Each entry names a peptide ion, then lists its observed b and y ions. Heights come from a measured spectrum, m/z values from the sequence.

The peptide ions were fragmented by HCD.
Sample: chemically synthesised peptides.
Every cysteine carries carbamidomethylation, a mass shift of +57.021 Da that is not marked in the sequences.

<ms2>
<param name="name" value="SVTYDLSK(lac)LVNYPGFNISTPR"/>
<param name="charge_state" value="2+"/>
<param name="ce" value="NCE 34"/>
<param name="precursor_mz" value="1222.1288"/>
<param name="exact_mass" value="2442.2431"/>
<mzs>175.119 187.108 272.172 288.155 373.219 460.251 566.246 573.336 687.378 891.468 988.521 1151.584 1265.627 1364.696 1477.780 1764.928</mzs>
<intensities>20 11 61 15 7 17 8 9 13 8 100 35 60 37 27 5</intensities>
<ion>"y1" "b2" "y2" "b3" "y3" "y4" "b5" "y5" "y6" "y8" "y9" "y10" "y11" "y12" "y13" "y15"</ion>
</ms2>

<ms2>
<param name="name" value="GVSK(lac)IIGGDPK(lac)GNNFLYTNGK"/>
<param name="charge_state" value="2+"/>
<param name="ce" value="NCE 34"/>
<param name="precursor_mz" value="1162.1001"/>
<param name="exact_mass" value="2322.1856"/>
<mzs>147.113 157.097 204.134 318.177 419.225 444.245 557.329 582.288 695.372 842.441 1127.548 1424.717</mzs>
<intensities>25 31 30 52 100 65 34 79 49 23 39 69</intensities>
<ion>"y1" "b2" "y2" "y3" "y4" "b4" "b5" "y5" "y6" "y7" "y10" "y12"</ion>
</ms2>

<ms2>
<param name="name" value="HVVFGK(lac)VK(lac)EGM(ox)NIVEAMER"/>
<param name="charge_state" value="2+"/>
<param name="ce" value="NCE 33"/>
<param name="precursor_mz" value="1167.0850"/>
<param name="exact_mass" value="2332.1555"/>
<mzs>175.119 237.135 336.203 483.271 506.239 635.282 734.350 740.409 839.477 1039.594 1593.761</mzs>
<intensities>69 100 61 15 19 19 20 38 24 19 17</intensities>
<ion>"y1" "b2" "b3" "b4" "y4" "y5" "y6" "b6" "b7" "b8" "y13"</ion>
</ms2>

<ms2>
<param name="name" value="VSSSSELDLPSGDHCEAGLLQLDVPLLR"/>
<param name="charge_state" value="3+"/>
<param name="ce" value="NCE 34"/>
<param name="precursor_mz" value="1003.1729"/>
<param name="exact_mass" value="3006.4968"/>
<mzs>175.119 187.108 274.140 288.203 401.287 498.340 577.246 597.408 690.330 712.435 805.357 825.519 867.472 914.886 918.441 953.578 997.012 1045.539 1066.662 1102.081 1159.594 1179.746 1216.136 1236.767 1280.657 1307.805 1324.173 1360.658 1367.689 1411.205 1436.847 1596.878 1733.937 1993.017</mzs>
<intensities>24 18 2 4 3 64 4 100 3 35 7 37 13 2 3 45 5 63 39 23 16 8 10 29 4 25 6 2 4 5 17 22 5 2</intensities>
<ion>"y1" "b2" "b3" "y2" "y3" "y4" "b6" "y5" "b7" "y6" "b8" "y7" "y15²⁺" "b18²⁺" "b9" "y8" "y18²⁺" "y19²⁺" "y9" "y20²⁺" "y21²⁺" "y10" "y22²⁺" "y11" "y23²⁺" "y12" "y24²⁺" "b26²⁺" "y25²⁺" "y26²⁺" "y13" "y14" "y15" "y18"</ion>
</ms2>

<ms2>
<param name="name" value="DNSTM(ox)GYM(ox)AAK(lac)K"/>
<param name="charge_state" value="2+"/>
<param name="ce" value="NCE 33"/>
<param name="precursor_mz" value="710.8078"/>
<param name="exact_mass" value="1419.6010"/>
<mzs>147.113 230.077 317.109 347.229 400.205 418.157 418.266 428.715 489.303 502.233 552.757 565.192 596.273 622.214 636.339 653.294 785.277 799.402 856.423 932.312 1003.459 1074.387 1104.506 1191.538</mzs>
<intensities>30 59 12 59 2 3 32 1 40 14 8 2 2 1 38 2 1 20 100 1 42 1 20 9</intensities>
<ion>"y1" "b2" "b3" "y2" "y6²⁺" "b4" "y3" "y7²⁺" "y4" "y8²⁺" "y9²⁺" "b5" "y10²⁺" "b6" "y5" "y11²⁺" "b7" "y6" "y7" "b8" "y8" "b10" "y9" "y10"</ion>
</ms2>

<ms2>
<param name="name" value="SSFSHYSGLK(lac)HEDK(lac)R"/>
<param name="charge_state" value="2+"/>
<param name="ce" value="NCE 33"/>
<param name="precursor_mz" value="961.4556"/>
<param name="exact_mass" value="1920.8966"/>
<mzs>175.071 175.119 322.140 375.235 409.172 490.262 546.231 563.796 607.312 619.305 688.844 709.294 716.828 756.363 757.373 774.342 796.326 800.889 853.348 874.424 917.940 956.480 966.432 1069.564 1126.585 1166.548 1213.617 1303.607 1376.680 1432.649 1513.739 1547.676 1600.771 1747.792</mzs>
<intensities>3 16 4 100 3 11 22 2 1 14 6 22 2 27 21 1 8 11 6 6 2 23 8 8 31 8 83 4 65 2 13 11 5 2</intensities>
<ion>"b2" "y1" "b3" "y2" "b4" "y3" "b5" "y8²⁺" "y9²⁺" "y4" "y10²⁺" "b6" "b12²⁺" "y5" "y11²⁺" "b13²⁺" "b7" "y12²⁺" "b8" "y13²⁺" "y14²⁺" "y6" "b9" "y7" "y8" "b10" "y9" "b11" "y10" "b12" "y11" "b13" "y12" "b14"</ion>
</ms2>

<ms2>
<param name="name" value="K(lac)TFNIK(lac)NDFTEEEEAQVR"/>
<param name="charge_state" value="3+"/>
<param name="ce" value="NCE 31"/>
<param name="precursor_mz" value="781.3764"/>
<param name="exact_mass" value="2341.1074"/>
<mzs>175.119 225.123 274.187 302.171 366.188 402.246 430.709 438.745 449.239 473.283 495.230 495.766 563.282 602.326 676.366 677.338 741.859 806.380 876.483 890.423 989.453 990.525 1071.503 1090.501 1105.552 1252.621 1352.596 1466.639</mzs>
<intensities>100 4 20 10 3 8 4 4 13 20 3 4 29 26 28 30 2 1 10 4 57 3 5 29 4 1 4 12</intensities>
<ion>"y1" "b3²⁺" "y2" "b2" "y6²⁺" "y3" "y7²⁺" "b6²⁺" "b3" "y4" "y8²⁺" "b7²⁺" "b4" "y5" "b5" "b10²⁺" "b11²⁺" "b12²⁺" "b6" "y14²⁺" "y8" "b7" "y17²⁺" "y9" "b8" "b9" "y11" "y12"</ion>
</ms2>

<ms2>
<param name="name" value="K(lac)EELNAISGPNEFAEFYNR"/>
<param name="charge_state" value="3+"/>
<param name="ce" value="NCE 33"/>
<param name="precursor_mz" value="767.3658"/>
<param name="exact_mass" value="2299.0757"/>
<mzs>175.119 289.162 330.166 400.190 452.225 459.209 572.293 599.294 643.794 677.828 686.336 728.336 757.373 799.373 870.457 921.444 946.442 1014.510 1075.484 1189.527 1286.580 1343.601 1430.634</mzs>
<intensities>27 13 30 7 26 30 17 49 11 3 18 55 60 100 12 3 81 6 33 25 22 18 42</intensities>
<ion>"y1" "y2" "b2" "y6²⁺" "y3" "b3" "b4" "y4" "y10²⁺" "b12²⁺" "b5" "y5" "b6" "y6" "b7" "y16²⁺" "y7" "b9" "y8" "y9" "y10" "y11" "y12"</ion>
</ms2>

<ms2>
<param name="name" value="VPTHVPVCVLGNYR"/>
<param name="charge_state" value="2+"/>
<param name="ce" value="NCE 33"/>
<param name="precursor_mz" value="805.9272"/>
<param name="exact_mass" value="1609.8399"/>
<mzs>175.119 197.128 298.176 338.182 435.235 509.247 534.303 539.279 588.813 622.331 657.343 718.871 721.399 756.393 881.430 980.498 1077.551 1176.619 1313.678 1414.726</mzs>
<intensities>3 3 1 3 23 2 11 1 1 1 2 1 1 2 2 2 100 12 3 5</intensities>
<ion>"y1" "b2" "b3" "y2" "b4" "y4" "b5" "y9²⁺" "y10²⁺" "y5" "y11²⁺" "b13²⁺" "y6" "y13²⁺" "y7" "y8" "y9" "y10" "y11" "y12"</ion>
</ms2>

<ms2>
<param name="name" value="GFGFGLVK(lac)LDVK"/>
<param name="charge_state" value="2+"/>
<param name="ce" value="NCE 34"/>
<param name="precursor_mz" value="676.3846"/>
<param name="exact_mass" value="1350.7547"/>
<mzs>147.113 205.097 246.181 262.119 361.208 387.242 409.187 443.784 466.208 474.292 545.829 579.293 674.408 773.477 886.561 943.582 1090.651 1147.672</mzs>
<intensities>16 53 30 64 22 2 2 1 2 24 1 2 56 67 21 100 11 36</intensities>
<ion>"y1" "b2" "y2" "b3" "y3" "y6²⁺" "b4" "y7²⁺" "b5" "y4" "y9²⁺" "b6" "y5" "y6" "y7" "y8" "y9" "y10"</ion>
</ms2>